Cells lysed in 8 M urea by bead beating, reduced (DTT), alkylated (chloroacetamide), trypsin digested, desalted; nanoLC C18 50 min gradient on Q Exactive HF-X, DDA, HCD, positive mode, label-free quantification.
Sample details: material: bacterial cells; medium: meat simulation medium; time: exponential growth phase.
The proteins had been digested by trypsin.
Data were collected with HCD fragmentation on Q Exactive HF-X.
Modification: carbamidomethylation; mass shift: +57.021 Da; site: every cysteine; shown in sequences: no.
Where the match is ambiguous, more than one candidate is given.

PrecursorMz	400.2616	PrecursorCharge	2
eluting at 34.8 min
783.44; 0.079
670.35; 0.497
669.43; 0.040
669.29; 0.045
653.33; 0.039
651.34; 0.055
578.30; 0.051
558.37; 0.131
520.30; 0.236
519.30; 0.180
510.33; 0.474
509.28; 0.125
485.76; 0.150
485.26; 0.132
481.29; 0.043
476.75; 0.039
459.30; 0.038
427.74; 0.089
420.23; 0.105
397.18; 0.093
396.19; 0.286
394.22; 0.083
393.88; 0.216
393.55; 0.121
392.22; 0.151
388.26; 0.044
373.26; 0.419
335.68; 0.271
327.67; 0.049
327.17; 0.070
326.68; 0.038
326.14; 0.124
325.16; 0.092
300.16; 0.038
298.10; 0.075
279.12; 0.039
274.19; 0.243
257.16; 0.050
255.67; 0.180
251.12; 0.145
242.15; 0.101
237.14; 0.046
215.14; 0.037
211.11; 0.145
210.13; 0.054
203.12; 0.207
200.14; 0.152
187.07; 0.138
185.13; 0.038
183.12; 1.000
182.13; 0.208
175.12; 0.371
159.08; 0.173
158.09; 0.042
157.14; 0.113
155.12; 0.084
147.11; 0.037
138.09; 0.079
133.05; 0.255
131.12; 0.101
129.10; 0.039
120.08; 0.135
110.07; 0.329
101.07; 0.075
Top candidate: IQVAIQK
Confidence in the match: probable, 90%
PTMs: none; Elemental formula: C36H66N10O10; Order taken from the database: I1-Q2, I5-Q6
Peak identities: 558.37: y5 | 242.15: b2 | 101.07: imm. Q | 257.16: y2-H2O | 388.26: y3 | 129.10: y1-H2O | 459.30: y4 | 147.11: y1
Probably co-isolated: QVDAICHVVR/3 at m/z 399.55, with 175.12: y1 | 274.19: y2 | 373.26: y3 | 510.33: y4 | 670.35: y5 | 783.44: y6